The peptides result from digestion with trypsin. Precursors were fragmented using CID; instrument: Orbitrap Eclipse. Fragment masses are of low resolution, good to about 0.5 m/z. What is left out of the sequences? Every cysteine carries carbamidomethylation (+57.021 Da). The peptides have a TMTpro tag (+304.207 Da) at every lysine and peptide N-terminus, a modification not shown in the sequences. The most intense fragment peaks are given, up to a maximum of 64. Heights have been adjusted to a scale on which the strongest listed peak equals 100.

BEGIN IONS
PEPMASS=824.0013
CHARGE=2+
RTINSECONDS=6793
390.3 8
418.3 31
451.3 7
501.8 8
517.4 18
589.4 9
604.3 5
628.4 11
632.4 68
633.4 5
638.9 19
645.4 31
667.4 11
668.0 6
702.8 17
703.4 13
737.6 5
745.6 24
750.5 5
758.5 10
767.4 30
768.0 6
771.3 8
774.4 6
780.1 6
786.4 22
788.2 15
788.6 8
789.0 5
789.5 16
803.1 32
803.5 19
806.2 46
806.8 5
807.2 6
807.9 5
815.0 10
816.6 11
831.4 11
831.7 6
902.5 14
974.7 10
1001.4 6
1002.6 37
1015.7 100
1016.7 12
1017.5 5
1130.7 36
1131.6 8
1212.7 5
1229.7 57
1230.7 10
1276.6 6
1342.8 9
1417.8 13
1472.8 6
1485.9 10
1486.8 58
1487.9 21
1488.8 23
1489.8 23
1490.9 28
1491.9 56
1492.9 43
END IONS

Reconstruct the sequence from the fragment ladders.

The precursor, m/z 824.0013 with charge state 2+, has neutral mass 1645.988 Da.

Series: y; read from: C-terminus; start: water plus a proton (19.018):
y? 645.4: +626.4 = an unread stretch
y? 902.5: +257.1 = a gap that could be A + W, or C(+57.02) + P, or E + Q, or R + T
y? 1015.7: +113.2 = L/I
y? 1130.7: +115.0 = D
y? 1229.7: +99.0 = V
Step from the final y ion to the whole peptide (MH+): 417.3 = L/I with the terminal +304.21

In the b series, reading runs from the N-terminus and begins at a proton (1.007):
b1 418.3: +417.3 = L/I with the terminal +304.21
b2 517.4: +99.1 = V
b3 632.4: +115.0 = D
b4 745.6: +113.2 = L/I
b5 816.6: +71.0 = A
b6 1002.6: +186.0 = W
b? 1472.8: +470.2 = an unread stretch
Delta mass, final b ion to full peptide (MH+ minus water): 156.2 = R

The steps fix LVDLAW[gap 470.2]R, where a mass stands for residues that they leave open. Read L as L or I.

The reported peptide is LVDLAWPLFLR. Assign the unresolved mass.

The gap of 470.2 is PLFL, calculated 470.289.
The peptide's calculated mass is 1645.988 Da.

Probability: 99%
Peak identities: 390.3 a1; 418.3 b1; 517.4 b2; 604.3 a3; 628.4 y5-17; 632.4 b3; 633.4 b3 iso1; 645.4 y5; 745.6 b4; 788.6 a5; 815.0 prec-18(2+); 816.6 b5; 902.5 y7; 974.7 a6; 1002.6 b6; 1015.7 y8; 1016.7 y8 iso1; 1130.7 y9; 1131.6 y9 iso1; 1229.7 y10; 1230.7 y10 iso1; 1472.8 b10